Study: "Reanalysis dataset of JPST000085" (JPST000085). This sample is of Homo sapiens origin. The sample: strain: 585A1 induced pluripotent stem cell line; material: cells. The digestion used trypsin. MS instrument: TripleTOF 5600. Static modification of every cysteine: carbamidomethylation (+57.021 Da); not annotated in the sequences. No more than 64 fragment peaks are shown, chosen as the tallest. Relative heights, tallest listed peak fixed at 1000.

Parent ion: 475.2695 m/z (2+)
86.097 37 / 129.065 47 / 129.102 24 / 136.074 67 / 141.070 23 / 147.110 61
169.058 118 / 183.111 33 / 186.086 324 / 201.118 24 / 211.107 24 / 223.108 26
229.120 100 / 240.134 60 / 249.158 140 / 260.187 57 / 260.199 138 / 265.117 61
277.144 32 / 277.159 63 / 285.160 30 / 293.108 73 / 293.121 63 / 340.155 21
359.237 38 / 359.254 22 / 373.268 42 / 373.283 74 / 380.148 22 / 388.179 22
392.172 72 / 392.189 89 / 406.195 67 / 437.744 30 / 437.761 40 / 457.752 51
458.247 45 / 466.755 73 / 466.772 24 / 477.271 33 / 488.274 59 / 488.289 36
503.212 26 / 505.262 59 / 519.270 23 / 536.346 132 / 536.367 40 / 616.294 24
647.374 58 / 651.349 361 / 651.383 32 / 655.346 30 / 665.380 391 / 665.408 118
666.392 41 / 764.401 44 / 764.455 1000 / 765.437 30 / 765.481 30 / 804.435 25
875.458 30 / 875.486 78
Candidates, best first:
1. GQVEYLLK, probability 0.99
PTMs: none
Chemical formula: C44H72N10O13
Bond coverage: 6 of 7
Organism: Homo sapiens
Precursor neutral mass: 948.524 Da
Annotation: y6 (764.46) | y5 (665.38) | b2 (186.09) | y2 (260.20) | y4 (536.35) | b2-NH3 (169.06) | internal VE (229.12) | y7-NH3 (875.49) | y3 (373.28) | parent-NH3^2 (466.76) | imm(Y) (136.07) | internal EYL (406.20) | y1 (147.11) | y5-H2O (647.37) | y7-H2O^2 (437.76) | imm(L/I) (86.10) | b3 (285.16) | y1-H2O (129.10) | internal VE-H2O (211.11)